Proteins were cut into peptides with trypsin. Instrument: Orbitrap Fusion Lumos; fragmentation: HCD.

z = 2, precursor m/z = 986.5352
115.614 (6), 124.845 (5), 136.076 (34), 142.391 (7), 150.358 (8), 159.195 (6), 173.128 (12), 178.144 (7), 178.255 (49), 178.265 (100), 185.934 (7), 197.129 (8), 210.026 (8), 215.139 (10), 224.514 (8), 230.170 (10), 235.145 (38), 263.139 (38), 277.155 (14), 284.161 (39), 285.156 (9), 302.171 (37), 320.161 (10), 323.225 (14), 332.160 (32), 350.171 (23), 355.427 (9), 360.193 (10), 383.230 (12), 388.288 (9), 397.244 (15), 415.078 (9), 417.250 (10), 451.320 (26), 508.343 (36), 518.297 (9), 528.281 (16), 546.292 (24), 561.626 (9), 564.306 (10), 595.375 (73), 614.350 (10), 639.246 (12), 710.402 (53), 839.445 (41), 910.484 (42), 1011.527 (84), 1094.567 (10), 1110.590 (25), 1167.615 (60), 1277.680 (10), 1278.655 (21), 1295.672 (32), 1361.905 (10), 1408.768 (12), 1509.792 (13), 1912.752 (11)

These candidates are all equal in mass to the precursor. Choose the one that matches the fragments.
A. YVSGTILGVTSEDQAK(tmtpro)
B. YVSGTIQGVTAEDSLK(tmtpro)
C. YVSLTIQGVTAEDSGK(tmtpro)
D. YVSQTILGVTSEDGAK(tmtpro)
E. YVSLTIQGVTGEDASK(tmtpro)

Option C, YVSLTIQGVTAEDSGK(tmtpro). For the b and y ions, the match counts are 3 for A, 3 for B, 15 for C, 8 for D and 11 for E.

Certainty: 99%
Fragment assignments:
136.076: immonium Y
197.129: internal LT-H2O
215.139: internal LT
235.145: a2+
263.139: b2+
284.161: internal SLT-H2O
285.156: internal QGV
302.171: internal SLT
332.160: b3-H2O+
350.171: b3+
451.320: y1+
508.343: y2+
546.292: b5-H2O+
564.306: b5+
595.375: y3+
710.402: y4+
839.445: y5+
910.484: y6+
1011.527: y7+
1110.590: y8+
1167.615: y9+
1277.680: y10-H2O+
1278.655: y10-NH3+
1295.672: y10+
1408.768: y11+
1509.792: y12+